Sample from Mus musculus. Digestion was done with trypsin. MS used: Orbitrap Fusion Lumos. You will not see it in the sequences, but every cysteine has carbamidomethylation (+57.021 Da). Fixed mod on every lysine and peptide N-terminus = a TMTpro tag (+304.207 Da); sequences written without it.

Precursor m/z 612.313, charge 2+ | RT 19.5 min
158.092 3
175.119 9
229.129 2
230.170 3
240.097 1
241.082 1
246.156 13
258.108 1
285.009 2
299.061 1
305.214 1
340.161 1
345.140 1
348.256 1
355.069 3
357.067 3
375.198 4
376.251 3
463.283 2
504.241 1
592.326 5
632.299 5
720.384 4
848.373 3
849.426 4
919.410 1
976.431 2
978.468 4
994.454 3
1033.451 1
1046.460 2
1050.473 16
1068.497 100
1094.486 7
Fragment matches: 175.119 = y1 +R | 246.156 = y2 +A | 375.198 = y3 +E | 504.241 = y4 +E | 632.299 = y5 +Q | 848.373 = y7 +SE | 376.251 = b1 +A | 463.283 = b2 +S | 592.326 = b3 +E | 720.384 = b4 +Q | 849.426 = b5 +E | 978.468 = b6 +E | 158.092 = y1-NH3 | 229.129 = y2-NH3 | 348.256 = a1 | 345.140 = int(SEQ) | 305.214 = tag ion
Best candidate: ASEQEEAR (0.99)
PTMs: only the fixed ones | Elemental formula: C43[13C]7H83N13[15N]2O20 | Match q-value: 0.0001 | From protein: Protein PRRC2B (Prrc2b, Q7TPM1) | Species: Mus musculus | Measured neutral mass: 1222.611 Da | Stretches of unproven order: none